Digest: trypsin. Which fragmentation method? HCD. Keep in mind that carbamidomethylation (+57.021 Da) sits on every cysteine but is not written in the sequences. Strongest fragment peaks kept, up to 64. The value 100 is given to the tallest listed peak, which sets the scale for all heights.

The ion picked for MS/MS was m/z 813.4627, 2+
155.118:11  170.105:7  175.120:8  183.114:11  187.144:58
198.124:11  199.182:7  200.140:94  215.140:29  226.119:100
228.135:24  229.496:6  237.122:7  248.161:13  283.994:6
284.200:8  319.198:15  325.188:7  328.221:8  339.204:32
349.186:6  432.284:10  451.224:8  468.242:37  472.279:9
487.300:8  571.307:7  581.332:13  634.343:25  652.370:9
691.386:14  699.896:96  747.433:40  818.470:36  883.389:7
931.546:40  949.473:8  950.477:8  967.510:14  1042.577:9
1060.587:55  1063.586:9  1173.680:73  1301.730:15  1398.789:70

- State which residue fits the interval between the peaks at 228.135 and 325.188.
  The two peaks differ by 97.053; this matches proline (P), residue mass 97.053.

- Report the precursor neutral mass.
  1624.911 Da, i.e. (m/z − 1.00728) × 2.

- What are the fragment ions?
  {"y2 +TK": 248.16, "y3 +A": 319.20, "y4 +L": 432.28, "y6 +SD": 634.34, "y7 +L": 747.43, "y8 +A": 818.47, "y9 +L": 931.55, "y10 +E": 1060.59, "y11 +L": 1173.68, "y12 +Q": 1301.73, "y13 +P": 1398.79, "y13++": 699.90, "b2 +NL": 228.14, "b3 +P": 325.19, "y10-H2O": 1042.58, "y13-NH3++": 691.39, "a2": 200.14, "int(PQ-CO)": 198.12, "int(PQ)": 226.12, "int(LPQ)": 339.20, "int(PQLEL)": 581.33, "int(PQLELA)": 652.37}

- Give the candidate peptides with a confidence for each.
  NLPQLELALSDLATK
ID confidence: firm